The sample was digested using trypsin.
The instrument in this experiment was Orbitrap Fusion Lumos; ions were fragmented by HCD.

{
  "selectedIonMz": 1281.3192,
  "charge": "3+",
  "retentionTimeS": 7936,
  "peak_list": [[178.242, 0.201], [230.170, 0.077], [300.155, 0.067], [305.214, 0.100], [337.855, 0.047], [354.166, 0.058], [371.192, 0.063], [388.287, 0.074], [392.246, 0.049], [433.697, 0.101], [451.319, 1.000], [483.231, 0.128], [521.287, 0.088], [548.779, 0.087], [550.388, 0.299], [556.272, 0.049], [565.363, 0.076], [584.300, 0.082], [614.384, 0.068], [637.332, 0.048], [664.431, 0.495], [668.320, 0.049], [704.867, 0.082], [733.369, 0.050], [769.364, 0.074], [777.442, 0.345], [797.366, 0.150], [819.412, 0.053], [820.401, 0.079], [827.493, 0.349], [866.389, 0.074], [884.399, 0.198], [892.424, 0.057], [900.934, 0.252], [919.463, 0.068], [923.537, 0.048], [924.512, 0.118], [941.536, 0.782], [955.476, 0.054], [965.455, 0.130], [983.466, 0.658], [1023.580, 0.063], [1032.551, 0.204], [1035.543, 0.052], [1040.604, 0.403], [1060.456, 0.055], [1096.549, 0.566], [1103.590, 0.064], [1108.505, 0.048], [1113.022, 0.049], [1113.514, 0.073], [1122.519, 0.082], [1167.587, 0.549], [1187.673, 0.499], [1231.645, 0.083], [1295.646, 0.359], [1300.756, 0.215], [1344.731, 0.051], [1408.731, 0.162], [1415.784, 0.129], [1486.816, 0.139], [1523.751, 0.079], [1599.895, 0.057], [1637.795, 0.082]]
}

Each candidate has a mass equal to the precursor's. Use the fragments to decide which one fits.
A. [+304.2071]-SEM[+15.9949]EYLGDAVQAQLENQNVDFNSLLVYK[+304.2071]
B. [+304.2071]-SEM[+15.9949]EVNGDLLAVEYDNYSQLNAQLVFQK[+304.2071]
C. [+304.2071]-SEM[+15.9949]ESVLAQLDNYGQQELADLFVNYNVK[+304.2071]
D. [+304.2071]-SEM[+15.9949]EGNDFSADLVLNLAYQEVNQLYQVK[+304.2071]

Answer C: [+304.2071]-SEM[+15.9949]ESVLAQLDNYGQQELADLFVNYNVK[+304.2071].

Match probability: 99%
Labelled peaks: LAD internal = 300.155; tag ion = 305.214; QEL internal = 371.192; b1 = 392.246; y1 = 451.319; b2 = 521.287; y2 = 550.388; y3 = 664.431; b3 = 668.320; b4-CH4SO = 733.369; b4 = 797.366; b5-CH4SO = 820.401; y4 = 827.493; b5-H2O = 866.389; b5 = 884.399; b6-CH4SO = 919.463; y5-NH3 = 924.512; y5 = 941.536; a6 = 955.476; b6-H2O = 965.455; b6 = 983.466; y6-NH3 = 1023.580; b7-CH4SO = 1032.551; y6 = 1040.604; b7 = 1096.549; b8-CH4SO = 1103.590; b8 = 1167.587; y7 = 1187.673; b9-CH4SO = 1231.645; b9 = 1295.646; y8 = 1300.756; b10-CH4SO = 1344.731; b10 = 1408.731; y9 = 1415.784; y10 = 1486.816; b11 = 1523.751; y11 = 1599.895; b12 = 1637.795